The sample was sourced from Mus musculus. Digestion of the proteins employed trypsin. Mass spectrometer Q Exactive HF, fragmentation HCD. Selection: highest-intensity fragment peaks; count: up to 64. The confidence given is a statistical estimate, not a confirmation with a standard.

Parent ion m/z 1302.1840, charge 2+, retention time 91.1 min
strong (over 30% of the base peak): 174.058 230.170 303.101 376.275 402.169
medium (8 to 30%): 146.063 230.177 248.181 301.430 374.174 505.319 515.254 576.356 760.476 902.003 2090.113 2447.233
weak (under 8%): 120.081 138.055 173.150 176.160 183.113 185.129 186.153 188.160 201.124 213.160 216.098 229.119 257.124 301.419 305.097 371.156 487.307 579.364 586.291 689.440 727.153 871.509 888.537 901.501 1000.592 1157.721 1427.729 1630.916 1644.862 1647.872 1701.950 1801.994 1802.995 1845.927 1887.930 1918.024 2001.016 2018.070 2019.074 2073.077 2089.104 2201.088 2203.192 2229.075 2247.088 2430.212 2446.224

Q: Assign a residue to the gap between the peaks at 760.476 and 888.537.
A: The residue matching the gap of 128.061 is glutamine (Q), residue mass 128.059.

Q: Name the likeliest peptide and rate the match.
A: [Acetyl]-MEVLATDTASQQERLQAIAEK[TMT6plex]
Match confidence: 99%

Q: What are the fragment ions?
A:
ion	m/z
a1	146.06
b1	174.06
internal LA	185.13
internal EV-CO	201.12
internal VL	213.16
internal SQ	216.10
internal EV	229.12
intact tag	230.17
internal QQ	257.12
b2	303.10
a3	374.17
y1	376.28
b3	402.17
y2-H2O	487.31
y2	505.32
b4	515.25
y3	576.36
b5	586.29
y4	689.44
y5	760.48
y6-NH3	871.51
y6	888.54
y14++	901.50
y14++ isotope	902.00
y8	1157.72
y14	1801.99
y16	2018.07
y17	2089.10

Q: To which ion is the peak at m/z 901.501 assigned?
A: The peak at m/z 901.501 is the ion y14++, which here means the last 14 residues (TASQQERLQAIAEK), charge 2+.

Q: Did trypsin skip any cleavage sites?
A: Missed after R14; count 1.

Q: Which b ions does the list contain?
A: b1, b2, b3, b4 and b5.

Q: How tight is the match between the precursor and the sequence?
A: That is an error of +2.3 ppm, since the calculated m/z is 1302.1810.